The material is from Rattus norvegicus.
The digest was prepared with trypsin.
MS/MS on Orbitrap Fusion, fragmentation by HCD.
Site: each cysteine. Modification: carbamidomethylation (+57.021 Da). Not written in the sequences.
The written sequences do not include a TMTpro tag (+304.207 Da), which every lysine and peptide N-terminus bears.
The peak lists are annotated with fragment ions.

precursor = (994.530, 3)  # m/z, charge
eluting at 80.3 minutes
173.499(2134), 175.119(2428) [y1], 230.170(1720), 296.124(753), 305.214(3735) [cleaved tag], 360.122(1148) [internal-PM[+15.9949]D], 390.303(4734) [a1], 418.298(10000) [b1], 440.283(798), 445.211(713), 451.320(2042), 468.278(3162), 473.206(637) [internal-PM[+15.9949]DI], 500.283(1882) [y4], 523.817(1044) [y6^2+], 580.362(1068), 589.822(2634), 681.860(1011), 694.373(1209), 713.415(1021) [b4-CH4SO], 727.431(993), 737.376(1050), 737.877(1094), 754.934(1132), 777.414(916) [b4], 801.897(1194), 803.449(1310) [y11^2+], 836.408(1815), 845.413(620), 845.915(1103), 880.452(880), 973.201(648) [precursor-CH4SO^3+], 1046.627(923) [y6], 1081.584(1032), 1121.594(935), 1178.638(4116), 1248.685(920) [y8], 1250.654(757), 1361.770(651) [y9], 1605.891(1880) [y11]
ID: IPM[+15.9949]DITEQQPFLSDNKPLDR, good
Chemical formula: C119[13C]14H215N29[15N]4O41S
Monoisotopic mass: 2980.5825 Da
Explained intensity: 50%
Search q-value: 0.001
Organism: Rattus norvegicus
Observed mass: 2980.568 Da
Stretches of unproven order: P2-D4, I5-Q9, P10-F11, S13-D14, N15-K16, P17-D19